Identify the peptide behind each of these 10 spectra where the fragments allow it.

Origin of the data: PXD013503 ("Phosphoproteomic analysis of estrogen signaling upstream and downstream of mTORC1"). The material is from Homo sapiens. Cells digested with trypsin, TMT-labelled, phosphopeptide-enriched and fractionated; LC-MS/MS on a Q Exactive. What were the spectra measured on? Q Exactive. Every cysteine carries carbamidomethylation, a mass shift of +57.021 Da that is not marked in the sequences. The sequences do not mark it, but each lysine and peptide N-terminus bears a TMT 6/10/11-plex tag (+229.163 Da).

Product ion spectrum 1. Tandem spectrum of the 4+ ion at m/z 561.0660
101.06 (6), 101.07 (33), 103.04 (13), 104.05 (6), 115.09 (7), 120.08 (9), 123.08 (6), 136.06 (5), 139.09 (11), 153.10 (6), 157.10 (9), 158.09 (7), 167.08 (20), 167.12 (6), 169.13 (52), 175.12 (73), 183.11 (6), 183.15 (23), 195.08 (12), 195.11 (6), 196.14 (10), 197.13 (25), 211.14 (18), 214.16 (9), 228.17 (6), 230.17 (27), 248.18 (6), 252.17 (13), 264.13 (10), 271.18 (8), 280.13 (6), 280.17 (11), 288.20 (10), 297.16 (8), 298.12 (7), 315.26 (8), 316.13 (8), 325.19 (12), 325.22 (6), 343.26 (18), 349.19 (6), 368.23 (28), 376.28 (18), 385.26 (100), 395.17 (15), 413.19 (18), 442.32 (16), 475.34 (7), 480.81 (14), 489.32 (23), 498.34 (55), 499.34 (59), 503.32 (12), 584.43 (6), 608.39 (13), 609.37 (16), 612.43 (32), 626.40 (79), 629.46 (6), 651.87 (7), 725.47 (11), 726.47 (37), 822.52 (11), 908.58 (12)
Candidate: no confident match

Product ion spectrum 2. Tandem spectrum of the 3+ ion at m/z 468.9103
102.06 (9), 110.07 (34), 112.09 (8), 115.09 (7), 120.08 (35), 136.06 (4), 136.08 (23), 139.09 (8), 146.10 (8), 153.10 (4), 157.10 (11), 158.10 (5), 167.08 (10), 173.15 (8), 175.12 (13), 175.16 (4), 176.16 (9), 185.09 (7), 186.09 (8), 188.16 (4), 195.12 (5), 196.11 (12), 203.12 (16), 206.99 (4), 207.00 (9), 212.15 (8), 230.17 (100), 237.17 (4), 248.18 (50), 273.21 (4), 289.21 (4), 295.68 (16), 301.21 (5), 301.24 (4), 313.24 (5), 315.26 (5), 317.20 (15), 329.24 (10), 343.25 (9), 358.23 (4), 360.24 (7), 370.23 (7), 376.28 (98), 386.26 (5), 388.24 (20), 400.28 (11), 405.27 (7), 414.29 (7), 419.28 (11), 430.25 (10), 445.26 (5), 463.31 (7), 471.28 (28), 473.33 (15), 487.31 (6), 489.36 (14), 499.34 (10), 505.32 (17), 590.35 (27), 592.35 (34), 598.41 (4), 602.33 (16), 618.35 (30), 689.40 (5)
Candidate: SAT[Phospho]FPSEK
Confidence: very high
Peak labels: whole tag at 230.17 | y1 at 376.28 | imm F at 120.08 | y3 at 592.35 | b4-H3PO4 at 618.35 | b3-H3PO4 at 471.28 | b2 at 388.24 | y2 at 505.32 | b1 at 317.20 | imm E at 102.06 | b2-H2O at 370.23 | a2 at 360.24 | y2-H2O at 487.31 | y4 at 689.40 | a1 at 289.21

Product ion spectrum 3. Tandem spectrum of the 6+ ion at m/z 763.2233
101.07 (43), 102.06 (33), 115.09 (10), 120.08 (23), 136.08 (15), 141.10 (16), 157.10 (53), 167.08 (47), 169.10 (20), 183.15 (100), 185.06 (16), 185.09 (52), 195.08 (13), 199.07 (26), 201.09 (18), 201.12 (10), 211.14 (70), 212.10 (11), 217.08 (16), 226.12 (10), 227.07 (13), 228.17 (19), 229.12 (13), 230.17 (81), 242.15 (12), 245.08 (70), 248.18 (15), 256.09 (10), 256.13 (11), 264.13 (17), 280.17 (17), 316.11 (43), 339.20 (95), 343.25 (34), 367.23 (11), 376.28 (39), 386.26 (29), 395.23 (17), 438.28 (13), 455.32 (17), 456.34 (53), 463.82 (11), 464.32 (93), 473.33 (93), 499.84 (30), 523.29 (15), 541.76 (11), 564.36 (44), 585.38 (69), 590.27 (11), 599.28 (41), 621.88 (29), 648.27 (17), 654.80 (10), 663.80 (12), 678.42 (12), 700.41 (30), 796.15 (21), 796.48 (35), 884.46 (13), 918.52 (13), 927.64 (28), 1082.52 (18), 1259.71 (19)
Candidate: no confident match

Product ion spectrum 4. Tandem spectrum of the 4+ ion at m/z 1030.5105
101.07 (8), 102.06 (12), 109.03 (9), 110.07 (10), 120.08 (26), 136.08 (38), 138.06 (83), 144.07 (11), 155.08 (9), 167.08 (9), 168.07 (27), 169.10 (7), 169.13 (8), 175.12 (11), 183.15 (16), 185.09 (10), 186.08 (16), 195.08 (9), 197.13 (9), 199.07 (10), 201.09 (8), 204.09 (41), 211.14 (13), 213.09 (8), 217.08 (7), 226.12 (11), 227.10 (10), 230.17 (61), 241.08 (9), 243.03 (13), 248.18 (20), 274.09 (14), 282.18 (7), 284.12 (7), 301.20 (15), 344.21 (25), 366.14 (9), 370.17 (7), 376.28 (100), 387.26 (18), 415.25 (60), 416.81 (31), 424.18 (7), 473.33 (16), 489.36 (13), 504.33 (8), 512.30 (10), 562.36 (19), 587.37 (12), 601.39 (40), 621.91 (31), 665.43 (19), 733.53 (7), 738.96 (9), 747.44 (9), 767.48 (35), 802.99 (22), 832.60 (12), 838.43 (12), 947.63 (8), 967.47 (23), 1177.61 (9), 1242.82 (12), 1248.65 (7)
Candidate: none found

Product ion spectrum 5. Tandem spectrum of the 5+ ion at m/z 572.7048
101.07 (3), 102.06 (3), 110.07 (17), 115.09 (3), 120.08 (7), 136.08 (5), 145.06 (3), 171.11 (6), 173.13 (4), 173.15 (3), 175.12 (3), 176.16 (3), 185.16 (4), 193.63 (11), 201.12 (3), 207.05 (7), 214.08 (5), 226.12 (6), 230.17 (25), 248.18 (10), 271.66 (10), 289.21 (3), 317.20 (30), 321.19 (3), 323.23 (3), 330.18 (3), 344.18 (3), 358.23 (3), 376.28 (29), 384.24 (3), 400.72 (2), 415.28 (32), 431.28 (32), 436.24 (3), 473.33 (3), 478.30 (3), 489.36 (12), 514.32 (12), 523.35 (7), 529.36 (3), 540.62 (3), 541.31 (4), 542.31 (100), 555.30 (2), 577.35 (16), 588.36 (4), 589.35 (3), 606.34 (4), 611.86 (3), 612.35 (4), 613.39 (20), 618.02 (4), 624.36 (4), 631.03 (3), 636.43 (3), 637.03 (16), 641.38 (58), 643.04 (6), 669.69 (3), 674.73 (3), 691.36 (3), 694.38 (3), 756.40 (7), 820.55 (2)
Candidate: unknown

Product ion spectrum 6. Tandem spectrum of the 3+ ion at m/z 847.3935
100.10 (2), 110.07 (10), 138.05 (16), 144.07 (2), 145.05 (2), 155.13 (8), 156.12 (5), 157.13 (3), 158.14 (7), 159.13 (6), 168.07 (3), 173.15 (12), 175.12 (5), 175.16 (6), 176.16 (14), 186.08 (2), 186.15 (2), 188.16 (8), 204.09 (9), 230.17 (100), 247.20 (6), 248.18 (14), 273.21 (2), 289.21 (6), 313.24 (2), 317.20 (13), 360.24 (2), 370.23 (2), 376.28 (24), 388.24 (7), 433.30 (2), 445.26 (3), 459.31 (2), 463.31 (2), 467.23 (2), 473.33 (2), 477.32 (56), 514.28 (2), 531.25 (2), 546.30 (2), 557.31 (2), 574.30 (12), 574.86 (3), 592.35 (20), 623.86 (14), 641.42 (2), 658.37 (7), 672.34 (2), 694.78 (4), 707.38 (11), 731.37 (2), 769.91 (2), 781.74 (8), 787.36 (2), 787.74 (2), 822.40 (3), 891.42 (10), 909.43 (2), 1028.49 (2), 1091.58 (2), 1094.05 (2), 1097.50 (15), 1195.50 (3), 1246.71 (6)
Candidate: no confident match

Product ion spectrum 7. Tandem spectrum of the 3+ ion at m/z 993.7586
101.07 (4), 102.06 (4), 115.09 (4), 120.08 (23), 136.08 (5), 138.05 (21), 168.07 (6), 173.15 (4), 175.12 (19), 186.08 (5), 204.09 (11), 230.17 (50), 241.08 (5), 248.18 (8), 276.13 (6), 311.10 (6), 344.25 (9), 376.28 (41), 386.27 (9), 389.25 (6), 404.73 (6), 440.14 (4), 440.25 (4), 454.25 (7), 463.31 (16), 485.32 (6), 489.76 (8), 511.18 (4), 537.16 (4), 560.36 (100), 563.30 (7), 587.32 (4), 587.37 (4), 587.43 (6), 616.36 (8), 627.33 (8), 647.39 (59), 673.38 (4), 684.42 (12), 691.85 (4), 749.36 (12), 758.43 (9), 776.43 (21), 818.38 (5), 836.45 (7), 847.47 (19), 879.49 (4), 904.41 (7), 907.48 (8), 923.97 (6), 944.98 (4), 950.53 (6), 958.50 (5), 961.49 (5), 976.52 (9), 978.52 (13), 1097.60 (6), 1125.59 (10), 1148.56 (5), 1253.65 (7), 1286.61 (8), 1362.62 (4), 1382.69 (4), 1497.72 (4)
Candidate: RTEGYAAFQEDS[Phospho]S[Phospho]GDEAESPSK
Confidence: very high
Peak labels: y3 at 560.36 | y4 at 647.39 | whole tag at 230.17 | y1 at 376.28 | imm F at 120.08 | y5 at 776.43 | y6 at 847.47 | y2 at 463.31 | b7 at 978.52 | b11^2 at 749.36 | b8 at 1125.59 | y7 at 976.52 | y5-H2O at 758.43 | b1 at 386.27 | b6 at 907.48 | b3 at 616.36 | b9^2 at 627.33 | b7^2 at 489.76 | b6^2 at 454.25 | b5 at 836.45 | b9 at 1253.65 | b8^2 at 563.30 | int(FQ) at 276.13 | a7 at 950.53 | a8 at 1097.60 | imm Y at 136.08 | b7-NH3 at 961.49 | y9 at 1148.56 | y7-H2O at 958.50 | b10^2 at 691.85 | b10 at 1382.69 | b11 at 1497.72 | imm E at 102.06 | a6 at 879.49 | imm Q at 101.07 | b4 at 673.38

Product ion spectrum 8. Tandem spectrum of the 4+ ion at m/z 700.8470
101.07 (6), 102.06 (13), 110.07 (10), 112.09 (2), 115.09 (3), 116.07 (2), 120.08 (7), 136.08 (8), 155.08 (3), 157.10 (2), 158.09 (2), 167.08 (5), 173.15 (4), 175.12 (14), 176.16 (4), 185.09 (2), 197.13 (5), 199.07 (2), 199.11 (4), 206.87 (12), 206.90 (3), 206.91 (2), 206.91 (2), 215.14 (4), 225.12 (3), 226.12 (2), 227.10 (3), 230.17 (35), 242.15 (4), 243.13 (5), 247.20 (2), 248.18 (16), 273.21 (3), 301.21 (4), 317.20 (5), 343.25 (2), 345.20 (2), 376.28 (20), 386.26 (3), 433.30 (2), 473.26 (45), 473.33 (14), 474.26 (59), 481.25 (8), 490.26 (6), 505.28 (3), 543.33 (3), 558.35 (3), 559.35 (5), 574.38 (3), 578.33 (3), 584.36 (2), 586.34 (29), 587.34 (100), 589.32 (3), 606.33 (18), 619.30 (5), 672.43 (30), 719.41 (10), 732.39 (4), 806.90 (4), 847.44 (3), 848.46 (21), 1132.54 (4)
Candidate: no reliable match

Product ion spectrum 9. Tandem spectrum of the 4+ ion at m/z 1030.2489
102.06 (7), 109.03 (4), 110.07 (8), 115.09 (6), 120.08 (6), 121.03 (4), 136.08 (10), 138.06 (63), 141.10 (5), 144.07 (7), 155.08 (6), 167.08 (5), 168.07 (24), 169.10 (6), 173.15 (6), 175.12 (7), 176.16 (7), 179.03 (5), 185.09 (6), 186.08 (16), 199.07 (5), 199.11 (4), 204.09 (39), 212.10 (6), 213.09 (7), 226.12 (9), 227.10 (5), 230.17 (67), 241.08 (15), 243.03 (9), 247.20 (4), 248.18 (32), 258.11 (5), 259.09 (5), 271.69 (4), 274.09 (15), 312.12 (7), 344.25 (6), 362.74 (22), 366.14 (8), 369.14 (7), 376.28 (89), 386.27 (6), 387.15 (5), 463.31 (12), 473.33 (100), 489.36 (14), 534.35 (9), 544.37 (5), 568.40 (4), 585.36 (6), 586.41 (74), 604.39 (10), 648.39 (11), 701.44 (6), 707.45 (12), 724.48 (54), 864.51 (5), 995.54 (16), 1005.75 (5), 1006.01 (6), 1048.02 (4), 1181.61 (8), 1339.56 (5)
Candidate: no reliable match

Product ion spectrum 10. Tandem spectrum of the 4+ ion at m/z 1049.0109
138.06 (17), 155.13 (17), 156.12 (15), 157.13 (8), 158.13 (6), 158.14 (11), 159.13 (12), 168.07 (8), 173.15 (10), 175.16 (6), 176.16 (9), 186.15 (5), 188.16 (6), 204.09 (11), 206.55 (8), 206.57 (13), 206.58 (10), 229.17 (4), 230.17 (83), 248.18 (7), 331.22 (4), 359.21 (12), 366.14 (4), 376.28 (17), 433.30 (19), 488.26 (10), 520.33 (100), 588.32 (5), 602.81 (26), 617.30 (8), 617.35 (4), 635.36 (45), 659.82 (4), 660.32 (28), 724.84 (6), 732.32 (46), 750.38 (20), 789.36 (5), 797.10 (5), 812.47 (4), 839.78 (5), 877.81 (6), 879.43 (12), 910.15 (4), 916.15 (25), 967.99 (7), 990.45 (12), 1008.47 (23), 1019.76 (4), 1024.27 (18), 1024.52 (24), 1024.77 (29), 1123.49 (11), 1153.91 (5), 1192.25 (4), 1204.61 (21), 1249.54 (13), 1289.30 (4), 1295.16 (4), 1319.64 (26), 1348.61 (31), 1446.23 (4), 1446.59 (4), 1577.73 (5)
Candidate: EEEDKDDEEKPKIEDVGS[Phospho]DEEDDSGK isolated at M+1
Confidence: very high
Peak labels: y3 at 520.33 | whole tag at 230.17 | b4 at 732.32 | y4 at 635.36 | y11-H3PO4 at 1348.61 | prec-H3PO4^4 13C2 at 1024.77 | b7^2 at 660.32 | b6^2 at 602.81 | b7 at 1319.64 | b15^3 at 916.15 | prec-H3PO4^4 13C at 1024.52 | y7 at 1008.47 | b6 at 1204.61 | y5 at 750.38 | y2 at 433.30 | prec-H3PO4^4 at 1024.27 | y1 at 376.28 | y10-H3PO4 at 1249.54 | y7-H2O at 990.45 | y6 at 879.43 | b1 at 359.21 | y8 at 1123.49 | b2 at 488.26 | b3 at 617.30 | b10^2 at 967.99 | b14^3 at 877.81 | b8^2 at 724.84 | b9^2 at 789.36 | b12^3 at 797.10 | int(DKD) at 588.32 | b9 at 1577.73 | y4-H2O at 617.35 | int(PKIED) at 812.47 | y11 at 1446.59 | a1 at 331.22